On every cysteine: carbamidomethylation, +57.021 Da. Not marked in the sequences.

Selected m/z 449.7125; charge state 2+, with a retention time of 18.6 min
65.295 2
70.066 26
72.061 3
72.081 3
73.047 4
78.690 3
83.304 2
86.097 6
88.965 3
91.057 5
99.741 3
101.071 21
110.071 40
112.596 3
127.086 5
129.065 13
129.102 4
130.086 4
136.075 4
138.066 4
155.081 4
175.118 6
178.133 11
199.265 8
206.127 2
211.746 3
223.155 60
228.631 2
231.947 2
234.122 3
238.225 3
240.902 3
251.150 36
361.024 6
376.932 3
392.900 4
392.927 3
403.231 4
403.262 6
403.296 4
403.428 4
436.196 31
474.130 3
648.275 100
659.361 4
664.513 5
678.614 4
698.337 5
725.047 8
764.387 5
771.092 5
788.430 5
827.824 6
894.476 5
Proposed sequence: HLPDTCR, uncertain, 55%
Precursor neutral mass: 897.410 Da
Fragment annotation: 648.275 -> y5, 223.155 -> a2, 110.071 -> H immonium, 251.150 -> b2, 436.196 -> y3, 70.066 -> P immonium, 86.097 -> L/I immonium, 175.118 -> y1

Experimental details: Sample species: Schistosoma mansoni. Sample details: material: esophageal fragment of adult worm; time: adult, 45 days after mouse infection. Digestion was done with trypsin. Mass spectrometer: Q Exactive HF.